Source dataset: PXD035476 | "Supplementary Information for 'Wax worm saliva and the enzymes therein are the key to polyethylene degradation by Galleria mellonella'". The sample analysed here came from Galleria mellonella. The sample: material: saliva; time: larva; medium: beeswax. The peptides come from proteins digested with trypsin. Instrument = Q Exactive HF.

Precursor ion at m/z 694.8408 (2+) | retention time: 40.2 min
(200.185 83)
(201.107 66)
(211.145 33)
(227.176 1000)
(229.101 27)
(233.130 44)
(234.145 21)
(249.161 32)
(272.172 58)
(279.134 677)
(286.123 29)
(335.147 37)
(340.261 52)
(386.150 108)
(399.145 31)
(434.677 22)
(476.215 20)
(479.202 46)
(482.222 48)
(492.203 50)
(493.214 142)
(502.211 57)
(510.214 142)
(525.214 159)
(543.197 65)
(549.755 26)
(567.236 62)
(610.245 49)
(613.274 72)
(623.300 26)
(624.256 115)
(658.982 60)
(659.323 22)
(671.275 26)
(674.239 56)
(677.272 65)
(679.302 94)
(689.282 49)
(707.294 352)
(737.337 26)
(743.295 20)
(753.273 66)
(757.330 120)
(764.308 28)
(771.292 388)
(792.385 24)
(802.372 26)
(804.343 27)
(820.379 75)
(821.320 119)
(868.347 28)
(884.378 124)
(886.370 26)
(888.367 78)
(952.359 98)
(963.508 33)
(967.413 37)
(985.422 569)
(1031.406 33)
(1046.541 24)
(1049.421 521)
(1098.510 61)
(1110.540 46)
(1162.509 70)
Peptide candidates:
#1 LLLPMGSHGGM(+15.99)PY (0.99)
PTMs: oxidation on M11
Molecular formula: C62H97N15O17S2
Error: +3.0 ppm
Measured neutral mass: 1387.667 Da
Cleavage: one end was not made by the enzyme
Residues the ladder does not order: H8-G10, P12-Y13
Peak labels: {"b2": 227.18, "y2": 279.13, "y10-CH4SO": 985.42, "y10": 1049.42, "y10++": 525.21, "int. PMGSH": 510.21, "y10-CH4SO++": 493.21, "y8-CH4SO": 757.33, "y8": 821.32, "y9": 952.36, "y9-CH4SO": 888.37, "y6-CH4SO": 613.27, "y11": 1162.51, "int. PM-CO": 201.11, "y6": 677.27, "int. PMGSHG": 567.24, "y11-CH4SO": 1098.51, "b3": 340.26, "b11": 1110.54, "int. LP": 211.15, "b10": 963.51, "y10-H2O": 1031.41, "int. HGGM(+15.99)": 399.15, "int. PMG": 286.12, "y7": 764.31, "int. PM": 229.10, "b11-CH4SO": 1046.54, "y5-CH4SO": 476.22}